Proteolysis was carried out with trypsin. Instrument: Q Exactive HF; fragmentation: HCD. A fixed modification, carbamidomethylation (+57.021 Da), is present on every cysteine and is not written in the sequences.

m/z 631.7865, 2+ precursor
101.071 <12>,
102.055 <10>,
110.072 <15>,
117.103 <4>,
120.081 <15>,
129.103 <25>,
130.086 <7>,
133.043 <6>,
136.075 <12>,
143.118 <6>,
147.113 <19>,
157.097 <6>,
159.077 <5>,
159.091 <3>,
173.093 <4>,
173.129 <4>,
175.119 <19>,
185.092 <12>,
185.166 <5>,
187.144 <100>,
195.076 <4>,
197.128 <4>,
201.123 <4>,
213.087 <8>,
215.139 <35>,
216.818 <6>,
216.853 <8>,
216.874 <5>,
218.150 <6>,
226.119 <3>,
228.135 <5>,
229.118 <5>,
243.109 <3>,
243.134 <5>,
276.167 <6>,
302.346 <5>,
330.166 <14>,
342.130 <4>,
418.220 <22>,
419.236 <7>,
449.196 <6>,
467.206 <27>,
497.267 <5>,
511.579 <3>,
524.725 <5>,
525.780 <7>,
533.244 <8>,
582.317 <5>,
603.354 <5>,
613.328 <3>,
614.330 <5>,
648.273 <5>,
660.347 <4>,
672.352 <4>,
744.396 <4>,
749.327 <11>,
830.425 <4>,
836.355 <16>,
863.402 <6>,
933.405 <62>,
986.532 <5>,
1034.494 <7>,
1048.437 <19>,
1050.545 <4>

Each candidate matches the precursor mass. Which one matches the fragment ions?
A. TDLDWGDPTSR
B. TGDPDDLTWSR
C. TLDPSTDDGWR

C, sequence TLDPSTDDGWR.

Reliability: firm, 99%
Matched peaks:
157.097,internal PS-CO
159.091,imm. W
175.119,y1
185.092,internal PS
187.144,a2
197.128,b2-H2O
201.123,internal LD-CO
213.087,internal DP
215.139,b2
229.118,internal LD
330.166,b3
418.220,y3
467.206,y8^2
524.725,y9^2
533.244,y4
648.273,y5
749.327,y6
836.355,y7
933.405,y8
1048.437,y9